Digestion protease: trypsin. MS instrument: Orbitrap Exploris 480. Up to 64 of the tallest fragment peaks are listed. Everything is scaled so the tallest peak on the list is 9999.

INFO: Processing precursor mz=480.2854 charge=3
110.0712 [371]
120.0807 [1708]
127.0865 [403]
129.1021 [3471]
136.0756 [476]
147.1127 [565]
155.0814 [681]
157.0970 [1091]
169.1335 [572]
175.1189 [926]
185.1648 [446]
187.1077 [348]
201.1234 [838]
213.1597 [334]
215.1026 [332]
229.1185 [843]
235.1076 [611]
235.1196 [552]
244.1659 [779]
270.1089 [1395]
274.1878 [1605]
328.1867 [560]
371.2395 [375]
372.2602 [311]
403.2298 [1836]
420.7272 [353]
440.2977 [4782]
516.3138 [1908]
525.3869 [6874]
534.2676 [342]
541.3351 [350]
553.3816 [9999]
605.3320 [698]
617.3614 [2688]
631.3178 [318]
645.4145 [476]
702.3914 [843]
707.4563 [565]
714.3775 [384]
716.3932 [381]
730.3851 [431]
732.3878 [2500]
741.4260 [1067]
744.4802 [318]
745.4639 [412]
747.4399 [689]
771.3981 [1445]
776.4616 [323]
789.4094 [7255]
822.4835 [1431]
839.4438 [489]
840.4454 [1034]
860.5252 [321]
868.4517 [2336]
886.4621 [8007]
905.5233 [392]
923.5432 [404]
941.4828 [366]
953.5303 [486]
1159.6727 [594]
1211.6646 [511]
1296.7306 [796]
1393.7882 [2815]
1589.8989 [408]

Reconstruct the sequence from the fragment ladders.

The precursor's neutral mass is 1437.834 Da, given m/z 480.2854 and charge 3+.

Stepping through the y ions from the C-terminus, beginning from water plus a proton (19.018):
y1 175.1189: +156.1011 = R
y2 274.1878: +99.0689 = V
y3 403.2298: +129.0420 = E
y4 516.3138: +113.0840 = L/I
y5 617.3614: +101.0476 = T
y6 732.3878: +115.0264 = D
y7 789.4094: +57.0216 = G
y8 886.4621: +97.0527 = P
MH+ exceeds the last y ion by 552.38, corresponding to residues not identified by this step

The b series goes from the N-terminus, and its starting value is a proton (1.007):
b? 440.2977: +439.2904 = residues not identified by this step
b? 553.3816: +113.0839 = L/I
b? 707.4563: +154.0747 = possibly G + P (order not shown)
b? 822.4835: +115.0272 = D

Putting the steps together: {439.2904}LPGDTLEVR. This is not a full sequence. L = Leu or Ile.

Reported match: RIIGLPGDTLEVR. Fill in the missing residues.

439.2904 = RIIG (calculated 439.291)
The whole peptide comes to 1437.830 Da, against 1437.834 measured.

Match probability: 0.99
Annotation: y1 = 175.1189 | y2 = 274.1878 | y3 = 403.2298 | y4 = 516.3138 | y5 = 617.3614 | y6 = 732.3878 | y7 = 789.4094 | y8 = 886.4621 | b4 = 440.2977 | b5 = 553.3816 | b7 = 707.4563 | b8 = 822.4835 | y6-H2O = 714.3775 | y7-H2O = 771.3981 | y8-H2O = 868.4517 | b2-NH3²⁺ = 127.0865 | b9-H2O = 905.5233 | a5 = 525.3869 | int PG = 155.0814 | int EV-CO = 201.1234 | int EV = 229.1185 | int PGD = 270.1089
Apparently also in the isolation window: VGATPVPHAEVLEFVKPK (4+, m/z 480.27): y1 = 147.1127 | b2 = 157.0970 | y2 = 244.1659 | y3 = 372.2602 | y6 = 747.4399 | y7 = 860.5252 | y10 = 1159.6727 | y11 = 1296.7306 | y12 = 1393.7882 | y14 = 1589.8989